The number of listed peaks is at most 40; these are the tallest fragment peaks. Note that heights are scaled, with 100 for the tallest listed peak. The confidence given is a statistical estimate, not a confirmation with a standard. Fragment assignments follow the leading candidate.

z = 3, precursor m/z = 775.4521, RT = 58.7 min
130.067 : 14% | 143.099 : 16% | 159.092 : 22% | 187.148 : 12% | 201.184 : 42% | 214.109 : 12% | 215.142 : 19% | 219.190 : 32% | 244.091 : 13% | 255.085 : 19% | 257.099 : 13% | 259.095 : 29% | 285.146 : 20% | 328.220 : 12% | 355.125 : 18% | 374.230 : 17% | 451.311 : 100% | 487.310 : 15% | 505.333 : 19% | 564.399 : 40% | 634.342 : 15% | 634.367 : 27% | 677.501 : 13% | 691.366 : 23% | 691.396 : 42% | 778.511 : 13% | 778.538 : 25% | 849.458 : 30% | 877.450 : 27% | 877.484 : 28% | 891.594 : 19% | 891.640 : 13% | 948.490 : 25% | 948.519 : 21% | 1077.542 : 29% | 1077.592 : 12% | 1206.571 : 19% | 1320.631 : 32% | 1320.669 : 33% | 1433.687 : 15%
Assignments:
y1	451.31
y2	564.40
y4	778.54
b2	505.33
b3	634.37
b4	691.40
b5	877.48
b6	948.52
b7	1077.54
b8	1206.57
b9	1320.63
b2-H2O	487.31
int(EN)	244.09
int(ILT)	328.22
imm. W	159.09
Best hit: [iTRAQ8plex]-SLEGWAEENILTLLK[iTRAQ8plex]
Confidence: 99%
PTMs: an iTRAQ 8-plex tag on the N-terminus and an iTRAQ 8-plex tag on K15
Error: +4.1 ppm
Intensity explained: 47%
Observed mass: 2323.334 Da
Residues whose order the peaks leave open: S1-L2, T12-L13

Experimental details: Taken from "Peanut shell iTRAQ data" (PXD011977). Taxonomy: Arachis hypogaea. Sample details: run type: fraction series; material: shell; extract: high-pH reversed-phase peptide fraction; itraq channels: mixed treatment conditions. Enzyme: trypsin. Instrument of acquisition: TripleTOF 5600.